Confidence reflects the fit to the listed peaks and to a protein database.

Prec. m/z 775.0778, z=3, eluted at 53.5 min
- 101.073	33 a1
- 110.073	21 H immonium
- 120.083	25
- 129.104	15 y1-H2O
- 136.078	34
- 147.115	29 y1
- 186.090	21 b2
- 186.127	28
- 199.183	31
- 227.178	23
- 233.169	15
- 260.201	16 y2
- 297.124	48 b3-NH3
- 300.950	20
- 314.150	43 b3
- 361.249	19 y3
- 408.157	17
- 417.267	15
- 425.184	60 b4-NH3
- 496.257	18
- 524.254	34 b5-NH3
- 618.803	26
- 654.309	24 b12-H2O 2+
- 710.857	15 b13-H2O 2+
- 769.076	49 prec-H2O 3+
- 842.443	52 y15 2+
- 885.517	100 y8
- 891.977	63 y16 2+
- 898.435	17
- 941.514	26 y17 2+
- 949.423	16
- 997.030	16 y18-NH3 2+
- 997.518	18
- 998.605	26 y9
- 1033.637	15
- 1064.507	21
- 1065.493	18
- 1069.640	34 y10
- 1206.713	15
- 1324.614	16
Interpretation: QGQQVVSMMQHALPQAEVTLK (confidence 99%)
Formula: C99H167N29O31S2
Theoretical neutral mass: 2322.1824 Da
Share of listed intensity explained: 66%
Observed mass: 2322.212 Da
Order not shown by the fragments: Q1-G2, S7-H11, P14-V18

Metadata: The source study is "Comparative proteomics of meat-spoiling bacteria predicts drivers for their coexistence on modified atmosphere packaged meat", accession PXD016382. Experimental condition: material: bacterial cells; medium: meat simulation medium; time: exponential growth phase. The enzyme used for digestion was trypsin. Acquisition: HCD on Q Exactive HF-X.